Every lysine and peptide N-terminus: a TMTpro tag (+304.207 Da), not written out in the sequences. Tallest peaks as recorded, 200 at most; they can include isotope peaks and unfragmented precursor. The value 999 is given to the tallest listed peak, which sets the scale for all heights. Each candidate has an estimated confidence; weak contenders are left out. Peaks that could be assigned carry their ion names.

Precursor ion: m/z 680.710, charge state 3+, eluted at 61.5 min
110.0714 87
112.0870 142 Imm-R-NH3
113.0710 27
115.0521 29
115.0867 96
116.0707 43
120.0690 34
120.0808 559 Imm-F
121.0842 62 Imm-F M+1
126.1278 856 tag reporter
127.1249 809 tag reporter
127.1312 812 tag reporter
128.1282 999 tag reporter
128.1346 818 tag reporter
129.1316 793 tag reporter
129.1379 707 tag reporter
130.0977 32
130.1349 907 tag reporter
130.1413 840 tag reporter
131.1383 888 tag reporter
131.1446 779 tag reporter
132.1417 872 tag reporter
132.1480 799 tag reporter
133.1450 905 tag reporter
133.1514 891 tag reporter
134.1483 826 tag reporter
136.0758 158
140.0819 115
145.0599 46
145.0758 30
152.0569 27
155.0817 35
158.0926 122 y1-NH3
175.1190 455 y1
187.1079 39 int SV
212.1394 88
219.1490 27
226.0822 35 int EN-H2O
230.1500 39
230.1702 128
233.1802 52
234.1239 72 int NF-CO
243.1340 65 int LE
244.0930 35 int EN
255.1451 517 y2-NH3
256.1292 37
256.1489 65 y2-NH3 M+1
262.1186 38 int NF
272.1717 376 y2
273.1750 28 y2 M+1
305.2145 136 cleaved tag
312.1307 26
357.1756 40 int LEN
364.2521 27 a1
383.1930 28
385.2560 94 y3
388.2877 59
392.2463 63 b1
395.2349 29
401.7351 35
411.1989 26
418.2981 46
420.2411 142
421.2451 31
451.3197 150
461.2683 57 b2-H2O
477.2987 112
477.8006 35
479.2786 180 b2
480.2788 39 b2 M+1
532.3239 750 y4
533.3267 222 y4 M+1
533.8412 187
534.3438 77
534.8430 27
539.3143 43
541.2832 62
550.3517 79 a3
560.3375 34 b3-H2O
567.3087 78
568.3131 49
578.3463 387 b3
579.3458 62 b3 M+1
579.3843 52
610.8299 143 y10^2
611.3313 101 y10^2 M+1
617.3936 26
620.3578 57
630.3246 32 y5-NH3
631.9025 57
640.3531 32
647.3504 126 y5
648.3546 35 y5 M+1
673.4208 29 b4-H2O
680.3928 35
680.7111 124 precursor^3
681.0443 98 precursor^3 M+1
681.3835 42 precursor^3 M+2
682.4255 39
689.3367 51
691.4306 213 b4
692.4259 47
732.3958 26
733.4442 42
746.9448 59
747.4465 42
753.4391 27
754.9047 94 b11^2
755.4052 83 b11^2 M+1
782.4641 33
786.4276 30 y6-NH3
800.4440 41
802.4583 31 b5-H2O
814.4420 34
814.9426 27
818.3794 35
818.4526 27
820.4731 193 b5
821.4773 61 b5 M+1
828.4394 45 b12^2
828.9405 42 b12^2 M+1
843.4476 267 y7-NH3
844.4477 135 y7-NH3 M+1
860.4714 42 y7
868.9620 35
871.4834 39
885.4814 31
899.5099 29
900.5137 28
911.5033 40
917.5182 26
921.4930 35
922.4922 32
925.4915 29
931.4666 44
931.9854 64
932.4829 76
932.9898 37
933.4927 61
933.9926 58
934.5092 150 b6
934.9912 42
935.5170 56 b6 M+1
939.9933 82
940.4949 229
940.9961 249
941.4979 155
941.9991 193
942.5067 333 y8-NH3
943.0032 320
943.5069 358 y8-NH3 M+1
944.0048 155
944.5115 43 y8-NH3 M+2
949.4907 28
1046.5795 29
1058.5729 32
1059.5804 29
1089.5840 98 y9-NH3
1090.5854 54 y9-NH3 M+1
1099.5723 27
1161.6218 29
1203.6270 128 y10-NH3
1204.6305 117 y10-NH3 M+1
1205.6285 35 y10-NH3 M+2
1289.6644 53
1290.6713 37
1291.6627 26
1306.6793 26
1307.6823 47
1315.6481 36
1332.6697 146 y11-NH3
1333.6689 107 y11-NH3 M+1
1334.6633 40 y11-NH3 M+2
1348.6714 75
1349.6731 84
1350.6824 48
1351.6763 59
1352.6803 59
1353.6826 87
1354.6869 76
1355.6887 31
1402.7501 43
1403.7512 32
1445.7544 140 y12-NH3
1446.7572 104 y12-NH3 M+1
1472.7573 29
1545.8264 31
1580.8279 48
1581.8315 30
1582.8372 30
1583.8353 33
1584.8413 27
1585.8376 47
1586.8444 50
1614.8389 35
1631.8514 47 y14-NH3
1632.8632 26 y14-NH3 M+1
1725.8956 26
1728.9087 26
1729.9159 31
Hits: {"SSVLENFVGRDFLPR": "99%"}
Explained intensity: 77%; Cleavages seen: 12 of 14; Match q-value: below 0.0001; Precursor neutral mass: 2039.108 Da; Order taken from the database: F7-V8, G9-R10

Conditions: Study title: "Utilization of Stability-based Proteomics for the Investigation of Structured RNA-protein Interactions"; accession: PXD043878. The sample material stems from Homo sapiens. LNCaP nuclear lysates treated with RNA ligands; SPROX, TPP or triple helix pulldown; iFASP digestion, TMT 16-plex labelling, offline C18 cleanup; LC-MS/MS on Orbitrap Exploris 480. Experimental condition: strain: LNCaP; material: nuclear lysate. Cleaved with trypsin. Instrument and fragmentation method: Orbitrap Exploris 480, HCD.